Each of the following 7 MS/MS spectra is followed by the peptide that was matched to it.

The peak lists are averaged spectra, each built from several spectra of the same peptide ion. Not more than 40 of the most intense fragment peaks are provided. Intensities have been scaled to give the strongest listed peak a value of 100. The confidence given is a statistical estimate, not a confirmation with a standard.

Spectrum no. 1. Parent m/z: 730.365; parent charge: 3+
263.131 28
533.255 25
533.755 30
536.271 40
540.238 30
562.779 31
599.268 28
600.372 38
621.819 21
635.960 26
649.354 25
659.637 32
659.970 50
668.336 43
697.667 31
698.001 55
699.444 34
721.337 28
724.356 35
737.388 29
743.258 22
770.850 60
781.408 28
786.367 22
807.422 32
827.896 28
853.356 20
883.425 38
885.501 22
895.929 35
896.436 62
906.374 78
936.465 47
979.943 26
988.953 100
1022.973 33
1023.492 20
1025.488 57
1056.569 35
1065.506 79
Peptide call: VIADHLSAEEVEDIKDMFK
Confidence in the match: very high, 99%
Modifications: none
Molecular formula: C96H153N23O33S
Monoisotopic mass: 2188.0722 Da
Labelled peaks:
ion	m/z
y4	540.238
y5 +K	668.336
y6 +I	781.408
y7 +D	896.436
y8 +E	1025.488
y9++ +V	562.779
y13++	770.850
y15++ +HL	895.929
y16+++ +D	635.960
y17++ +A	988.953
y17+++	659.637
b5	536.271
b6 +L	649.354
b8 +SA	807.422
b9 +E	936.465
b10 +E	1065.506
b10++	533.255
y17-H2O++	979.943
parent-H2O+++	724.356
b10++ isotope	533.755
y17+++ isotope	659.970

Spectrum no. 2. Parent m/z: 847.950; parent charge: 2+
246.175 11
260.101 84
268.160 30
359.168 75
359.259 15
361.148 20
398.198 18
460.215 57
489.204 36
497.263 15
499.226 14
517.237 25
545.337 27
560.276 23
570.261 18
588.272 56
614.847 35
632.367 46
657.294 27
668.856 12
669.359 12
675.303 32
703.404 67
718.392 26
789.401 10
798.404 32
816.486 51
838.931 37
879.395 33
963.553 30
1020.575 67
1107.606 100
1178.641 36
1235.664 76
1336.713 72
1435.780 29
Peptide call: VC(+57.02)VTGASGFIASWLVK
Confidence in the match: very high, 99%
Modifications: carbamidomethylation on C2
Molecular formula: C78H123N19O21S
Monoisotopic mass: 1693.8862 Da
Labelled peaks:
ion	m/z
y2 +VK	246.175
y3 +L	359.259
y4 +W	545.337
y5 +S	632.367
y6 +A	703.404
y7 +I	816.486
y8 +F	963.553
y9 +G	1020.575
y10 +S	1107.606
y11 +A	1178.641
y12 +G	1235.664
y13 +T	1336.713
y13++	668.856
y14 +V	1435.780
y14++	718.392
y15++ +C(+57.02)	798.404
b2 +VC(+57.02)	260.101
b3 +V	359.168
b4 +T	460.215
b5 +G	517.237
b6 +A	588.272
b7 +S	675.303
b9 +GF	879.395
y15-H2O++	789.401
b5-H2O	499.226
b6-H2O	570.261
b7-H2O	657.294
a6	560.276
parent-H2O++	838.931
internal-C(+57.02)VT	361.148
y13++ isotope	669.359

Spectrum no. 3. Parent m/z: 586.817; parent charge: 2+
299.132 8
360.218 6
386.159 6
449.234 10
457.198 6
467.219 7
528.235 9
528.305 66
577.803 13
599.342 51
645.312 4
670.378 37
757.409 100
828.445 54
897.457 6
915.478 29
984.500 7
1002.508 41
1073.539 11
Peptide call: VASSASAAPAAAAK
Confidence in the match: very high, 99%
Modifications: none
Molecular formula: C49H85N15O18
Monoisotopic mass: 1171.6197 Da
Labelled peaks:
ion	m/z
y4	360.218
y6 +PA	528.305
y7 +A	599.342
y8 +A	670.378
y9 +S	757.409
y10 +A	828.445
y11 +S	915.478
y12 +S	1002.508
y13 +A	1073.539
b8	645.312
y11-H2O	897.457
y11-H2O++	449.234
y12-H2O	984.500
parent-H2O++	577.803

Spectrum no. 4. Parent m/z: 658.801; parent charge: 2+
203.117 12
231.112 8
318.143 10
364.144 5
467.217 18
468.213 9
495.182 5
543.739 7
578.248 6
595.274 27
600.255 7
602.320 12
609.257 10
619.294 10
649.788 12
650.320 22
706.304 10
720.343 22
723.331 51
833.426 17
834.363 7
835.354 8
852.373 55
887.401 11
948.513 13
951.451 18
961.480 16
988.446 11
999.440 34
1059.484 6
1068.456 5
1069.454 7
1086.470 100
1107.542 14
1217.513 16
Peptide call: VMSFEQQYER
Confidence in the match: very high, 99%
Modifications: none
Molecular formula: C57H85N15O19S
Monoisotopic mass: 1315.5867 Da
Labelled peaks:
ion	m/z
y3 +YER	467.217
y4 +Q	595.274
y5 +Q	723.331
y6 +E	852.373
y7 +F	999.440
y8 +S	1086.470
y8++	543.739
y9 +M	1217.513
y9++	609.257
b2 +VM	231.112
b3 +S	318.143
y4-NH3	578.248
y5-NH3	706.304
y6-H2O	834.363
y8-H2O	1068.456
y9-H2O++	600.255
a2	203.117
parent-H2O++	649.788
internal-SFE	364.144
internal-MSFE	495.182
y3 isotope	468.213
y6-H2O isotope	835.354
y8-H2O isotope	1069.454

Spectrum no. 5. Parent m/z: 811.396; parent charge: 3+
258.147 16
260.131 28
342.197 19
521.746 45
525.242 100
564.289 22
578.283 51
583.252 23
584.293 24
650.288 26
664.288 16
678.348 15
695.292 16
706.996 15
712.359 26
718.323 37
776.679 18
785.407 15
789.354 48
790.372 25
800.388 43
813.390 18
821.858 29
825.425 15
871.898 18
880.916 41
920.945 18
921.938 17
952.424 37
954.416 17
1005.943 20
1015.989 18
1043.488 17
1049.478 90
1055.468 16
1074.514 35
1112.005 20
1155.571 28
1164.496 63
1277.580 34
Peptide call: TWSSPIQGQGILDPYAADQEQK
Confidence in the match: high, 90%
Modifications: none
Molecular formula: C107H162N28O37
Monoisotopic mass: 2431.1656 Da
Labelled peaks:
ion	m/z
y6	718.323
y7 +A	789.354
y8 +Y	952.424
y9 +P	1049.478
y9++	525.242
y10 +D	1164.496
y11 +L	1277.580
y16++	880.916
b7	800.388
b11	1155.571
y2-NH3	258.147
y16-H2O++	871.898
a2	260.131
internal-ILD	342.197

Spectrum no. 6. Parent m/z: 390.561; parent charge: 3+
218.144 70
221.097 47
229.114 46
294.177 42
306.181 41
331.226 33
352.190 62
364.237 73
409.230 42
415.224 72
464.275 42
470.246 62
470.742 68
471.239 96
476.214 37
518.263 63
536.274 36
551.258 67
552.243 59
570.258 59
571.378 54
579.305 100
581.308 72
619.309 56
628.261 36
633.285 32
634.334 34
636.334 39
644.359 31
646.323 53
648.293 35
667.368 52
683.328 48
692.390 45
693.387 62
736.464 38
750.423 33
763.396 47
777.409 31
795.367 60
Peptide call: VLQHIDGIFK
Confidence in the match: very high, 99%
Modifications: none
Molecular formula: C55H88N14O14
Monoisotopic mass: 1168.6604 Da
Labelled peaks:
ion	m/z
y2 +FK	294.177
y4 +GI	464.275
y5 +D	579.305
y6 +I	692.390
y7++ +H	415.224
b7	763.396
y8-H2O++	470.246
y8-NH3++	470.742

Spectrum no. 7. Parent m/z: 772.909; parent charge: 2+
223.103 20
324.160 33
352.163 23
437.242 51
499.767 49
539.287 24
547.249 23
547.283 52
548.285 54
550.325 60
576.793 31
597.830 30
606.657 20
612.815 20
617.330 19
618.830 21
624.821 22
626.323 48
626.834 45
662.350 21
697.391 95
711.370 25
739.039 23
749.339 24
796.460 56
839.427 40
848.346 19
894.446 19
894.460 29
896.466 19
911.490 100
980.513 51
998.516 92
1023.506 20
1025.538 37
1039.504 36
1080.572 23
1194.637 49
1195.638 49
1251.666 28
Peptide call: VSHILFVDSPVGAGF
Confidence in the match: very high, 99%
Modifications: none
Molecular formula: C73H109N17O20
Monoisotopic mass: 1543.8035 Da
Labelled peaks:
ion	m/z
y2 +GF	223.103
y6	547.283
y8 +DS	749.339
b3 +VSH	324.160
b4 +I	437.242
b5 +L	550.325
b6 +F	697.391
b7 +V	796.460
b8 +D	911.490
b9 +S	998.516
b9++	499.767
b10++ +P	548.285
b11 +V	1194.637
b11++	597.830
b12 +G	1251.666
b12++	626.323
b9-H2O	980.513
b10-H2O++	539.287
b12-H2O++	617.330
b12++ isotope	626.834
b11 isotope	1195.638

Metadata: This one is from Zea mays. The experiment used CID for fragmentation.